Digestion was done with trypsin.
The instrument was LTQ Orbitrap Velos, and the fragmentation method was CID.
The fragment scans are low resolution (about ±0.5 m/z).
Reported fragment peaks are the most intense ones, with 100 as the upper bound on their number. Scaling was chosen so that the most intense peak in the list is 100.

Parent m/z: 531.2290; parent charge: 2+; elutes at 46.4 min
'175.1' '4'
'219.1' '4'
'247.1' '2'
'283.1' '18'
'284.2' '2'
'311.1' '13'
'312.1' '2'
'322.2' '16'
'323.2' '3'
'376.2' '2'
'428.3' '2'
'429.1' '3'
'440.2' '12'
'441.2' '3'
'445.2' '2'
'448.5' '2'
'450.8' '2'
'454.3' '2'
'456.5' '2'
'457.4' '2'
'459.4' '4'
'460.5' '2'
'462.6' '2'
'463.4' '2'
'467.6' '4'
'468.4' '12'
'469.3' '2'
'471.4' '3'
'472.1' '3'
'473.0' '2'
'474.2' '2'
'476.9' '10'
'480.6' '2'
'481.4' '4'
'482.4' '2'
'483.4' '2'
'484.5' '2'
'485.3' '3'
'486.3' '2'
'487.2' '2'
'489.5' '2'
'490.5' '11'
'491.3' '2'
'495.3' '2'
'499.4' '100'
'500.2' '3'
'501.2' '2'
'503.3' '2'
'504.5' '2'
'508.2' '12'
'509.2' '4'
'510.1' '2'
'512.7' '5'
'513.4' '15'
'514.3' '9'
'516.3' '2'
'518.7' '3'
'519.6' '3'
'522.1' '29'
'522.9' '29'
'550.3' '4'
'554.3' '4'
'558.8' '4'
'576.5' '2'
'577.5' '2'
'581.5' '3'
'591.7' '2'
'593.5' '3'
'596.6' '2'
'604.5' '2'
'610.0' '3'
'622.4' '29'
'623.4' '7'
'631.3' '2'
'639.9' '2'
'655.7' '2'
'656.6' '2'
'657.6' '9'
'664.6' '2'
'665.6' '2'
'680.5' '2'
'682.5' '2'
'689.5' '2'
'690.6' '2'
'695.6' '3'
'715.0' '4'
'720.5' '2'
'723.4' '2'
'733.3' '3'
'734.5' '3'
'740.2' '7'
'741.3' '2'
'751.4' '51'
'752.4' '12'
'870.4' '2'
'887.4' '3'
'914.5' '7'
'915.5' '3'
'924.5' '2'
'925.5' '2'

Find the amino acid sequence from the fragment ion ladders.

The 2+ precursor ion, m/z 531.2290, has neutral mass 1060.443 Da.

Beginning at water plus a proton (19.018), read the y ions from the C-terminus:
y1 175.1: +156.1 = R
y2 322.2: +147.1 = F
y3 508.2: +186.0 = W
y4 622.4: +114.2 = N
y5 751.4: +129.0 = E
y6 914.5: +163.1 = Y
The whole peptide (MH+) lies 147.0 above the last y ion, matching possibly F, or M(+15.99)

From the N-terminus, the b series, with one proton (1.007) as its origin:
b2 311.1: +310.1 = a gap consistent with F + Y, or M(+15.99) + Y
b3 440.2: +129.1 = E
b4 554.3: +114.1 = N
b5 740.2: +185.9 = W
b6 887.4: +147.2 = F
Taking water and the last b ion from MH+ leaves 156.0 = R

Sequence with mass gaps: [147.0 Da]YENWFR.

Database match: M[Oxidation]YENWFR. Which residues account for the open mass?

147.0: M[Oxidation], 147.035 by calculation
Its calculated mass is 1060.444 Da, and the precursor gives 1060.443.

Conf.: very strong, 99%
Peak assignments: y1 = 175.1, a2 = 283.1, b2 = 311.1, y2 = 322.2, b3 = 440.2, b3 13C = 441.2, y3 = 508.2, y3 13C = 509.2, prec-H2O^2 = 522.1, b4 = 554.3, y4 = 622.4, y4 13C = 623.4, b5-NH3 = 723.4, y5-H2O = 733.3, b5 = 740.2, b5 13C = 741.3, y5 = 751.4, y5 13C = 752.4, b6 = 887.4, y6 = 914.5, y6 13C = 915.5